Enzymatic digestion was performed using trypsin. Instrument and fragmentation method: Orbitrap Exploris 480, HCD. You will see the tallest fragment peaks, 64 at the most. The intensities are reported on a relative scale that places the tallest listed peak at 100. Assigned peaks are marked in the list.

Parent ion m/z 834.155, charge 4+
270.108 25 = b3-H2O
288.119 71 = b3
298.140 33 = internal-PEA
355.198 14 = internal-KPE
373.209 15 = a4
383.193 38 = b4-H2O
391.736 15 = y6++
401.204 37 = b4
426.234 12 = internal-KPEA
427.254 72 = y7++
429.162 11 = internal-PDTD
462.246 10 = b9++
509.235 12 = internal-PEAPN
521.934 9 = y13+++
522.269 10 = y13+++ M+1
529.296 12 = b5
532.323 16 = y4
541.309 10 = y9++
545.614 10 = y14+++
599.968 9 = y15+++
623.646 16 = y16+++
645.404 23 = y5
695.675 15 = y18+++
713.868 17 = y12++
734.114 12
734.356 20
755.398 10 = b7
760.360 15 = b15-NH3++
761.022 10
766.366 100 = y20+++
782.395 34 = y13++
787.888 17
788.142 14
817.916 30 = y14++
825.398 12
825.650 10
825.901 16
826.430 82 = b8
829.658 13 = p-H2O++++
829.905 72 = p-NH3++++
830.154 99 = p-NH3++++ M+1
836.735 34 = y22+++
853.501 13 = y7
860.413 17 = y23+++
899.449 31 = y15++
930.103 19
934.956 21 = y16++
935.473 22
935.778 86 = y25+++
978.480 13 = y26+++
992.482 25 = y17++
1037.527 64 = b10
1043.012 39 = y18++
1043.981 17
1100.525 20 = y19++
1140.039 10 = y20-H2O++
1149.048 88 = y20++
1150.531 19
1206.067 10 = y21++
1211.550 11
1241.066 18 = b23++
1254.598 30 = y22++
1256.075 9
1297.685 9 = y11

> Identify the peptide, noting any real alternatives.
ADTLKPEAPNPDTDAYAHESELDAHLQTKR (99%)

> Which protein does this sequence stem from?
NADH-quinone oxidoreductase subunit D (nuoD, Q1D8S7), residues 2 to 31.

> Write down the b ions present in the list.
b3, b4, b5, b7, b8, b9, b10 and b23.